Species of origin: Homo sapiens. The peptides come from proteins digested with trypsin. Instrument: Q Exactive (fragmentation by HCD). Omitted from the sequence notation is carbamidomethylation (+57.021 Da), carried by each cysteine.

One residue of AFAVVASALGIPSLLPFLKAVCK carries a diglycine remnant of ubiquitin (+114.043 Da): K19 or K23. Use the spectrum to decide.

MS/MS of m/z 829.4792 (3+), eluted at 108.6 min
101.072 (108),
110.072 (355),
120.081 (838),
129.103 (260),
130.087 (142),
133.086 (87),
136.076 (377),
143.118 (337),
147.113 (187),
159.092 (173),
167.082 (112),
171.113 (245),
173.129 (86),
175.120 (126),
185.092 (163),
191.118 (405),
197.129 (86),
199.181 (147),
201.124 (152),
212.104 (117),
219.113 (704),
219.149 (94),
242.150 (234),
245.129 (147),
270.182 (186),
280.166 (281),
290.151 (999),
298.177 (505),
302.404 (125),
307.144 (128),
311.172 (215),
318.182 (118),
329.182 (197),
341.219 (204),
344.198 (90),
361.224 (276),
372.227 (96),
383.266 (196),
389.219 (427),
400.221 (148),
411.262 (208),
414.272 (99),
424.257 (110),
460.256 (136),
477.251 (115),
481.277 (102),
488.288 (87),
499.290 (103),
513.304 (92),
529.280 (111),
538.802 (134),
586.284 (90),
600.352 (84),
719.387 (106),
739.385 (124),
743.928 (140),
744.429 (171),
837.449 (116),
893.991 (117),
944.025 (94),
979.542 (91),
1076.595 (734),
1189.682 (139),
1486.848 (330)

y1 at 147.113, y2 at 307.144 and y4 at 477.251: consistent with K19, not with K23. K19 carries the modification: AFAVVASALGIPSLLPFLK[+114.0429]AVCK.

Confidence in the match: very strong
Assigned peaks:
147.113,y1
307.144,y2
477.251,y4
719.387,y5
979.542,y7
1076.595,y8
538.802,y8++
1189.682,y9
1486.848,y12
743.928,y12++
219.113,b2
290.151,b3
389.219,b4
488.288,b5
129.103,y1-H2O
130.087,y1-NH3
191.118,a2
361.224,a4
143.118,int. AV-CO
167.082,int. PS-H2O
171.113,int. AV
173.129,int. SL-CO
185.092,int. PS
201.124,int. SL
242.150,int. ALG
245.129,int. PF
270.182,int. AVV
280.166,int. IPS-H2O
298.177,int. IPS
318.182,int. FAV
329.182,int. VASA
341.219,int. AVVA
411.262,int. IPSL
600.352,int. PFLK[+114.0429]
120.081,imm. F
744.429,y12++ 13C